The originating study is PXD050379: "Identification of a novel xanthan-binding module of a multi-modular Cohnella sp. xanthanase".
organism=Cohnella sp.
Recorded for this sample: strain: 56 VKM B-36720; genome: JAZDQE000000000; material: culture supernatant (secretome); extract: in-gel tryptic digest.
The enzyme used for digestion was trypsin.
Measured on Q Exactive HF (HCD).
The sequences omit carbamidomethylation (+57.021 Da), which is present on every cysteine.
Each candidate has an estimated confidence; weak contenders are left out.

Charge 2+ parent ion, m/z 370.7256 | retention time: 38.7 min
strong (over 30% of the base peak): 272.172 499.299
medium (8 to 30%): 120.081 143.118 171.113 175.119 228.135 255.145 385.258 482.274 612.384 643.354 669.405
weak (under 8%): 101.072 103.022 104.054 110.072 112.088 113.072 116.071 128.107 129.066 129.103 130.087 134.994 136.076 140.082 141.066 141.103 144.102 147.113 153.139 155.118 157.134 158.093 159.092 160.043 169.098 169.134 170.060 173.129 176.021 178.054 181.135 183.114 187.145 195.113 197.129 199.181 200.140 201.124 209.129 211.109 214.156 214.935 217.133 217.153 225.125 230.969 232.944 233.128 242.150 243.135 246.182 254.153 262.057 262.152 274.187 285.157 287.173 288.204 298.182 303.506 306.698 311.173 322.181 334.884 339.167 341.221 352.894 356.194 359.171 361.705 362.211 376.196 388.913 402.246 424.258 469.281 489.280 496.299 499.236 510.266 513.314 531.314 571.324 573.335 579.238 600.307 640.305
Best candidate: LGGQPLR
Match probability: 0.90
Also possible: n/a
Mods: none
Formula: C32H57N11O9
Calculated mass: 739.4341 Da
Intensity explained: 20%
Protein match: Cellobiose phosphorylase (KB449_18935, A0ABT6TJZ9)
Explained peaks: 101.072 -> immonium Q, 112.088 -> immonium R-NH3, 143.118 -> a2, 158.093 -> y1-NH3, 171.113 -> b2, 175.119 -> y1, 200.140 -> a3, 228.135 -> b3, 288.204 -> y2, 339.167 -> b4-NH3, 356.194 -> b4, 362.211 -> prec-NH3++, 385.258 -> y3, 513.314 -> y4